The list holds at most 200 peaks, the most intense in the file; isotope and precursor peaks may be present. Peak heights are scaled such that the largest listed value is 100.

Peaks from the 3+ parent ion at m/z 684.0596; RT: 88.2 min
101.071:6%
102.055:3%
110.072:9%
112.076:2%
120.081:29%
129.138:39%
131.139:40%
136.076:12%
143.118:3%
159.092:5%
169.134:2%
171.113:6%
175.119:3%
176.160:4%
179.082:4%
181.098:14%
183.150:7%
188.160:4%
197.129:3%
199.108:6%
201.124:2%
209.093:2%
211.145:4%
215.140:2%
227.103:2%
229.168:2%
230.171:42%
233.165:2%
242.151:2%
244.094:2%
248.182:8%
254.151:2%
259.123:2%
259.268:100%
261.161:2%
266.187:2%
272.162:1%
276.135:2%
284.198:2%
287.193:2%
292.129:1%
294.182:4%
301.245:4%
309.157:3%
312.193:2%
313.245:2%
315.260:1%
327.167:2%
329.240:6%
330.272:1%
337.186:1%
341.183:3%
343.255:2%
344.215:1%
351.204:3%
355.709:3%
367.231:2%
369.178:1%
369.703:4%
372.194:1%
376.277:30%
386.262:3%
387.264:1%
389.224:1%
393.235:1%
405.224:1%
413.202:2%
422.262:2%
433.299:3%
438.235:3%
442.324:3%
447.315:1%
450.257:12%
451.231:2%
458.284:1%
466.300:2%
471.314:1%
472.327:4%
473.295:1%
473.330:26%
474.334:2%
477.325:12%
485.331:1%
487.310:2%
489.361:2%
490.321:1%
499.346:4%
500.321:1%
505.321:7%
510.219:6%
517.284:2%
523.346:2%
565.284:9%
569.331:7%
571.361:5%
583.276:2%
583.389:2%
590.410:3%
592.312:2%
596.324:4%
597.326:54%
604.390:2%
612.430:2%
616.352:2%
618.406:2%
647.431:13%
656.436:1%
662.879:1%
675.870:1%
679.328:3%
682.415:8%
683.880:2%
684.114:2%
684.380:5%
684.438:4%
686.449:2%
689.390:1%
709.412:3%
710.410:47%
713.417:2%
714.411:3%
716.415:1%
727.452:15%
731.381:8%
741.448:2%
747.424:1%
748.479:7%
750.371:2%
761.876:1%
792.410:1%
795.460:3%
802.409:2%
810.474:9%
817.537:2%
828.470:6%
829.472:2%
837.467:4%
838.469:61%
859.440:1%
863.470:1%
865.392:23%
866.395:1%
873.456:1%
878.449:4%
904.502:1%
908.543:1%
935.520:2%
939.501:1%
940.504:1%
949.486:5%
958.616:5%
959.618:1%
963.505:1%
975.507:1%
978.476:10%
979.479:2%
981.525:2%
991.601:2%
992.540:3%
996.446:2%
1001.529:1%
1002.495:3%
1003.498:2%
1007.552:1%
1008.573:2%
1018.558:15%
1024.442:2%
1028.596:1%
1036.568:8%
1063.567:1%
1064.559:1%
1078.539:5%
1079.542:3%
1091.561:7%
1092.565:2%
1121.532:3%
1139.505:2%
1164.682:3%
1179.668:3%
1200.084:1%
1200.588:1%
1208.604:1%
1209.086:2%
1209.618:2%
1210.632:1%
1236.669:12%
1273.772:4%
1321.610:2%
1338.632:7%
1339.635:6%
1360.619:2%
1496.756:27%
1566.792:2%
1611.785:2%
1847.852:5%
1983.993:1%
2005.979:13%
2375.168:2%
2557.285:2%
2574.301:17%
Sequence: (tmt)-YGDGGADLLPLTGLTK(tmt) selected as M+1
Est. probability: 0.90
Lower-ranked matches: -
Mods: a TMT 6/10/11-plex tag on the N-terminus and a TMT 6/10/11-plex tag on K16
Molecular formula: C87[13C]8H155N19[15N]2O28
Share of listed intensity explained: 24%
Cleavages seen: 13 of 15
Order taken from the database: P10-L11
Fragment ions: 230.171 is cleaved tag | 131.139 is tag reporter | 129.138 is tag reporter | 376.277 is y1 | 865.392 is b7 | 647.431 is y4 | 136.076 is Imm-Y | 477.325 is y2 | 450.257 is b2 | 978.476 is b8 | 565.284 is b3 | 748.479 is y5 | 1091.561 is b9 | 958.616 is y7 | 590.410 is y3 | 679.328 is b5 | 287.193 is y3-NH3^2+ | 1092.565 is b9 isotope | 422.262 is a2 | 750.371 is b6 | 979.479 is b8 isotope | 1063.567 is a9 | 866.395 is b7 isotope | 393.235 is b1 | 959.618 is y7 isotope

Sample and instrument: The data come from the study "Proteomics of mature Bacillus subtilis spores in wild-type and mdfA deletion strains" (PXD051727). Sample source (organism): Bacillus subtilis PY79. Experimental condition: strain: PY79; material: mature spores; extract: high pH reversed-phase peptide fraction; fraction: 4. The sample was digested using trypsin. Instrument = Orbitrap Fusion.